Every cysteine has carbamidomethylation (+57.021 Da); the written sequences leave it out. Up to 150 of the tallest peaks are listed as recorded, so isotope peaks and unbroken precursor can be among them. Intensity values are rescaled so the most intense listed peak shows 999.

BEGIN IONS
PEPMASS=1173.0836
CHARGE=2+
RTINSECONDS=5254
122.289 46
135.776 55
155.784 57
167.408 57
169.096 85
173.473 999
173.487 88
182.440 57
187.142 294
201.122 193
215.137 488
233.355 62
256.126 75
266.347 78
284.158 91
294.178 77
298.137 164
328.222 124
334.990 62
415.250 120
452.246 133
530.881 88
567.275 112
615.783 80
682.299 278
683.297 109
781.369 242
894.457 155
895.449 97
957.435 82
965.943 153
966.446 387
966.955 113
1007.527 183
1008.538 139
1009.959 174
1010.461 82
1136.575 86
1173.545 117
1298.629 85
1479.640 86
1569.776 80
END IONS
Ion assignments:
- 294.178: y2
- 452.246: y4
- 567.275: y5
- 682.299: y6
- 781.369: y7
- 894.457: y8
- 1007.527: y9
- 1298.629: y11
- 965.943: y17++
- 215.137: b2
- 328.222: b3
- 415.250: b4
- 1569.776: y14-CH4SO
- 957.435: y17-NH3++
- 187.142: a2
- 169.096: internal-PA
- 201.122: internal-IS
- 256.126: internal-SPA
- 298.137: internal-PAE
- 683.297: y6 isotope
- 1008.538: y9 isotope
ID: TLISPAESTM(+15.99)YQLLVDDGTFK (confidence 99%)
Mods: oxidation on M10
Theoretical neutral mass: 2344.1508 Da
Backbone bonds with an ion: 11 of 20
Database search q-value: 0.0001
From protein: Periostin (ROHU_026049, A0A498MIN9)
Position in protein: 1309-1329
Neutral mass: 2344.153 Da

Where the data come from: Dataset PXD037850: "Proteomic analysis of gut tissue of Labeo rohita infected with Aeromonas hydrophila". The origin of the sample is Labeo rohita. The sample: material: intestine tissue; treatment: vehicle (PBS injection); time: 48 hours post infection. Enzyme: trypsin. Data were collected with HCD fragmentation on Orbitrap Fusion.